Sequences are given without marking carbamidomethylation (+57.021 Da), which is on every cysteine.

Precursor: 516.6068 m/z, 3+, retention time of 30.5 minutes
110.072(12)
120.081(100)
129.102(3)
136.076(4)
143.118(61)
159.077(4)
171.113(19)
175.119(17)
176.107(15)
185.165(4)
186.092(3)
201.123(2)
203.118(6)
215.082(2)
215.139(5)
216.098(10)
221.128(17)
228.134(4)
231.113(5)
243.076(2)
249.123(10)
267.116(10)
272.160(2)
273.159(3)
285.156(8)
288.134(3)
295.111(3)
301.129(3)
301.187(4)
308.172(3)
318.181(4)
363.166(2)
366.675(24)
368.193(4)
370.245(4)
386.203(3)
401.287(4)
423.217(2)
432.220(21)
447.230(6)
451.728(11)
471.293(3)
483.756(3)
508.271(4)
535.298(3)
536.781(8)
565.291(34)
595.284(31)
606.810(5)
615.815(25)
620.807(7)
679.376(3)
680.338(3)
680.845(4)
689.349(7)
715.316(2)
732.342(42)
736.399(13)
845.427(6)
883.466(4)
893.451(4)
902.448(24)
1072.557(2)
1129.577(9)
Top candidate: GLFTGGLGIHYGAER
Chance of being right: 0.99
PTMs: none | Theoretical neutral mass: 1546.7892 Da | Bonds covered: 11 of 14 | Organism: Acetivibrio thermocellus | Observed mass: 1546.799 Da | Termini: one end was not made by the enzyme | Stretches of unproven order: G1-L2, G12-E14
Ions assigned:
110.072,imm(H)
120.081,imm(F)
136.076,imm(Y)
143.118,a2
159.077,int TG
171.113,b2
175.119,y1
216.098,int TGG
221.128,int FT-28
228.134,int GGL
231.113,int FT-18
249.123,int FT
285.156,int GGLG
301.129,int HY
308.172,int GIH
318.181,b3
363.166,int FTGG
366.675,y6^2
423.217,y7^2
432.220,y4
451.728,y8^2
508.271,y9^2
536.781,y10^2
565.291,y11^2
595.284,y5
606.810,y12-18^2
615.815,y12^2
680.338,y13-18^2
680.845,y13-18^2+i
689.349,y13^2
715.316,y6-17
732.342,y6
845.427,y7
902.448,y8
1072.557,y10
1129.577,y11

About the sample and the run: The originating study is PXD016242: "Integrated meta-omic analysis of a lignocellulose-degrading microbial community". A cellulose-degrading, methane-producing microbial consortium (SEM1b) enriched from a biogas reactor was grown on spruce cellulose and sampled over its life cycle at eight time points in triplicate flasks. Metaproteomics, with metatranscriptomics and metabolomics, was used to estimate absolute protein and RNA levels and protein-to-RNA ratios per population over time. Sample conditions: organism: SEM1b microbial consortium (Ruminiclostridium thermocellum, Coprothermobacter proteolyticus, Methanothermobacter thermautotrophicus and others); material: cells from culture; medium: spruce cellulose medium; time: 38 h. The protein sample was treated with trypsin for digestion. Setup: Q Exactive, HCD.